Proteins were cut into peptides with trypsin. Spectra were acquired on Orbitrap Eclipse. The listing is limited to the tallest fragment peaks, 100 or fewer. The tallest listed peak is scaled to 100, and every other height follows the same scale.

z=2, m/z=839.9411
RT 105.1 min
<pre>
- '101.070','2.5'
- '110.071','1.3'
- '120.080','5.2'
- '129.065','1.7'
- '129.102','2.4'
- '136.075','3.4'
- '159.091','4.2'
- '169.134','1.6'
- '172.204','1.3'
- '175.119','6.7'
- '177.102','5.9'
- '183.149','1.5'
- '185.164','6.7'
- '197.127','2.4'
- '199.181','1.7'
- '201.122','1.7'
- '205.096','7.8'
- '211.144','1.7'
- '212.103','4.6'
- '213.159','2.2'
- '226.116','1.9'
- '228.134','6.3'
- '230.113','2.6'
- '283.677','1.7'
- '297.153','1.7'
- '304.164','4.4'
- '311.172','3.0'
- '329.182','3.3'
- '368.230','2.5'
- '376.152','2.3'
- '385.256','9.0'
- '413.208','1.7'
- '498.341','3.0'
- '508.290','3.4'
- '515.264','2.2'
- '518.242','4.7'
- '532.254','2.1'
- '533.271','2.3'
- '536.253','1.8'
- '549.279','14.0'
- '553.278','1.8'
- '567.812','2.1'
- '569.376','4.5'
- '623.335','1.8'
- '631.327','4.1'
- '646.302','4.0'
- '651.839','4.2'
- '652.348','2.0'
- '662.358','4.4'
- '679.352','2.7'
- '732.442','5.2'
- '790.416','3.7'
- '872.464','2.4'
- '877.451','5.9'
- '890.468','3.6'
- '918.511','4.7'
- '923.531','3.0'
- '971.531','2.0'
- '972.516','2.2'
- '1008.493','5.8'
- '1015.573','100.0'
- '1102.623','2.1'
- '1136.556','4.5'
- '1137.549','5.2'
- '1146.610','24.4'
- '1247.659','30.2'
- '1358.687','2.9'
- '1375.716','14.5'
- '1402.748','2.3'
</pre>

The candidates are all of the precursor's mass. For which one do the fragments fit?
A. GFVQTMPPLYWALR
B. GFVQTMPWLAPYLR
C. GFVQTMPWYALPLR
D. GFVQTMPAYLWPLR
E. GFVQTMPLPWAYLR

Best fit: C
How many b and y ions does each candidate match? 10 for A, 11 for B, 14 for C, 11 for D and 10 for E.

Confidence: confident
Identified fragments:
  175.119 y1 +R
  385.256 y3 +PL
  498.341 y4 +L
  569.376 y5 +A
  732.442 y6 +Y
  918.511 y7 +W
  1015.573 y8 +P
  508.290 y8++
  1146.610 y9 +M
  1247.659 y10 +T
  1375.716 y11 +Q
  205.096 b2 +GF
  304.164 b3 +V
  533.271 b5 +QT
  368.230 y3-NH3
  1358.687 y11-NH3
  679.352 y11-H2O++
  515.264 b5-H2O
  646.302 b6-H2O
  177.102 a2
  183.149 internal LP-CO
  211.144 internal LP
  212.103 internal QT-H2O
  228.134 internal VQ
  230.113 internal QT
  311.172 internal VQT-H2O
  329.182 internal VQT
  518.242 internal PWYA
  631.327 internal PWYAL
  101.070 Q immonium
  120.080 F immonium
  136.075 Y immonium
  159.091 W immonium
Probably co-isolated: VLPVILHGDASVAGQGVVYETLQMSQLPNYR/4 at m/z 839.44, with b2 213.159, y4 549.279, y5 662.358, y6 790.416, y7 877.451, y8 1008.493, b11 1102.623, y9 1136.556